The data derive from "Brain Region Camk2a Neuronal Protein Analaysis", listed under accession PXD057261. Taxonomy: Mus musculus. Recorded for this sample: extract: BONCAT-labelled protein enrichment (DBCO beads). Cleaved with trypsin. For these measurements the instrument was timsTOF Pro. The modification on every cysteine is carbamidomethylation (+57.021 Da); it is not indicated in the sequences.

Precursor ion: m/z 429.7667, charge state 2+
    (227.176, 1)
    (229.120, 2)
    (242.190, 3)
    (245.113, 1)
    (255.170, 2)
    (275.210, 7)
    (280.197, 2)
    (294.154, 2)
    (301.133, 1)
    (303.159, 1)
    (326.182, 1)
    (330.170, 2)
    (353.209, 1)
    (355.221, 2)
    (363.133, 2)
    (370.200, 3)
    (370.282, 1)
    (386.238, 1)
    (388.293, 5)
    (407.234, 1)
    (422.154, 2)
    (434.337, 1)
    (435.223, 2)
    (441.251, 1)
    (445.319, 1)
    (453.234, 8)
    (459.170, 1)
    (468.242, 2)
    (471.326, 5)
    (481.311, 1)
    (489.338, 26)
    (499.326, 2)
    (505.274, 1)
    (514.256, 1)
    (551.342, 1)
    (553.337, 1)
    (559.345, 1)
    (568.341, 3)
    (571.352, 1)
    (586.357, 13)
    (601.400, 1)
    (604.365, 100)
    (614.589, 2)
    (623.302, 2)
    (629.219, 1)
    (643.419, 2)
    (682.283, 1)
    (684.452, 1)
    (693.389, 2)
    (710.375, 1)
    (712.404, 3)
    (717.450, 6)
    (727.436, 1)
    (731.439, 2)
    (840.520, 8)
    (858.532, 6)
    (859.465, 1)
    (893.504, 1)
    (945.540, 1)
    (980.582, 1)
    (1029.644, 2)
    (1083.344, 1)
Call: (fo)-LLDTLKK (prob. 85%)
Modified residues: formylation on the N-terminus | Explained intensity: 71% | Bond coverage: 5 of 6 | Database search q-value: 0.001 | Precursor neutral mass: 857.519 Da | Order taken from the database: none
Ions assigned: 227.176 (a2), 229.120 (internal LD), 255.170 (b2), 275.210 (y2), 370.200 (b3), 370.282 (y3-H2O), 388.293 (y3), 453.234 (b4-H2O), 471.326 (y4-H2O), 489.338 (y4), 586.357 (y5-H2O), 604.365 (y5), 717.450 (y6), 858.532 (p)